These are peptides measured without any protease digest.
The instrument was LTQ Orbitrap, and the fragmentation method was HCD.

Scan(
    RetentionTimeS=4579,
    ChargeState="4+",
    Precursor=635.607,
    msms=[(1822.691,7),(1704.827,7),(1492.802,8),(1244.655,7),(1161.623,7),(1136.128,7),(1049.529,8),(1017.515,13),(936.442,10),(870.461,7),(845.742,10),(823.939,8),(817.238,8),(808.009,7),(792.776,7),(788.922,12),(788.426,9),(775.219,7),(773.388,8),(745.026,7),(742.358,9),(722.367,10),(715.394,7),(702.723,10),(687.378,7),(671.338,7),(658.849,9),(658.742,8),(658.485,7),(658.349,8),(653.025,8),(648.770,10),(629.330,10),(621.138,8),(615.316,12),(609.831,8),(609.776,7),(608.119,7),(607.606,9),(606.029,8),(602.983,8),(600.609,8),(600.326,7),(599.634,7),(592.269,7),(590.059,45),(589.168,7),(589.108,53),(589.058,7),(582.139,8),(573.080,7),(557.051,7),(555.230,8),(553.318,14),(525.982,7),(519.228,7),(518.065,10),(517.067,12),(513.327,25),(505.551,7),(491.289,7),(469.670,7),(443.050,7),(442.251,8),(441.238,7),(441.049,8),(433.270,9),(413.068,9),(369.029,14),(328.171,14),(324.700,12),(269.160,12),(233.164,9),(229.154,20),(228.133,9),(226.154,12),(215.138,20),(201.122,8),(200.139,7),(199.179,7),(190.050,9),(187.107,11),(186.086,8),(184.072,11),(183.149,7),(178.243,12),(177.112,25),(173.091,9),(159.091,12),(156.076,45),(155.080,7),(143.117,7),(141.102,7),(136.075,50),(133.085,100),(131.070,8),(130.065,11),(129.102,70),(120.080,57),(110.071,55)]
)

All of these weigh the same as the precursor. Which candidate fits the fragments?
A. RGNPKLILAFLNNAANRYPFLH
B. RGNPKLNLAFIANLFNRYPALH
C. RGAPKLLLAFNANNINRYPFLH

B

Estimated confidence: high
Matched peaks: 110.071 = H immonium; 120.080 = F immonium; 136.075 = Y immonium; 156.076 = y1; 269.160 = y2; 324.700 = b6-H2O(2+); 328.171 = b3; 553.318 = b5; 600.326 = y5; 658.349 = y11(2+); 658.849 = y11(2+) 13C; 788.426 = y13(2+); 788.922 = y13(2+) 13C; 823.939 = y14(2+); 870.461 = y7; 1017.515 = y8; 1136.128 = b20(2+); 1244.655 = y10